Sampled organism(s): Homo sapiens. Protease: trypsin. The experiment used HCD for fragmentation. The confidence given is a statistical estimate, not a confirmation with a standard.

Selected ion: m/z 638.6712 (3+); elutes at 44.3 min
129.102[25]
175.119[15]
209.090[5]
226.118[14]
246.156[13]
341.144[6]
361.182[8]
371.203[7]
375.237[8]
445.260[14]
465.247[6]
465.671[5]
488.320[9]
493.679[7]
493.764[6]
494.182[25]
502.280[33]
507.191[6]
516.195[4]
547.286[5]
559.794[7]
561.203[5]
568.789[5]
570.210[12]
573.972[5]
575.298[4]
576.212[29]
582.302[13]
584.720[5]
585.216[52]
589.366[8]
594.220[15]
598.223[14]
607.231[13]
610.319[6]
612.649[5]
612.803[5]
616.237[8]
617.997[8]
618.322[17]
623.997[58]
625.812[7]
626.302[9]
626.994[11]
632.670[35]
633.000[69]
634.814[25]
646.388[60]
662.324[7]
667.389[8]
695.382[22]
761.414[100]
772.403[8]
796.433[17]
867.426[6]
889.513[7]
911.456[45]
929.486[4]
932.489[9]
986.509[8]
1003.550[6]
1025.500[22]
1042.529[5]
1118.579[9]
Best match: (+42.01)-TARPNITDNKDGTITVR
Match confidence: 99%
Modified residues: acetylation on the N-terminus
Formula: C79H136N26O29
Precursor error: -2.5 ppm
Intensity explained: 58%
From protein: Filamin-C (FLNC, Q14315)
Location: 1809-1825
Protein's organism: Homo sapiens
Measured neutral mass: 1912.992 Da
Ion assignments:
129.102[25] n/a
175.119[15] y(1)
209.090[5] n/a
226.118[14] b(4)-NH3++
246.156[13] n/a
341.144[6] n/a
361.182[8] n/a
371.203[7] b(3)
375.237[8] y(3)
445.260[14] y(8)++
465.247[6] n/a
465.671[5] n/a
488.320[9] y(4)
493.679[7] n/a
493.764[6] y(9)-NH3++
494.182[25] n/a
502.280[33] y(9)++
507.191[6] n/a
516.195[4] n/a
547.286[5] n/a
559.794[7] y(10)++
561.203[5] n/a
568.789[5] b(10)-NH3++
570.210[12] n/a
573.972[5] n/a
575.298[4] n/a
576.212[29] n/a
582.302[13] b(5)
584.720[5] n/a
585.216[52] n/a
589.366[8] y(5)
594.220[15] n/a
598.223[14] n/a
607.231[13] n/a
610.319[6] y(11)++
612.649[5] n/a
612.803[5] n/a
616.237[8] n/a
617.997[8] n/a
618.322[17] n/a
623.997[58] n/a
625.812[7] b(11)-H2O++
626.302[9] b(11)-NH3++
626.994[11] n/a
632.670[35] prec-H2O+++
633.000[69] prec-NH3+++
634.814[25] b(11)++
646.388[60] y(6)
662.324[7] n/a
667.389[8] a(6)
695.382[22] b(6)
761.414[100] y(7)
772.403[8] y(14)++
796.433[17] b(7)
867.426[6] n/a
889.513[7] y(8)
911.456[45] b(8)
929.486[4] n/a
932.489[9] n/a
986.509[8] n/a
1003.550[6] y(9)
1025.500[22] b(9)
1042.529[5] n/a
1118.579[9] y(10)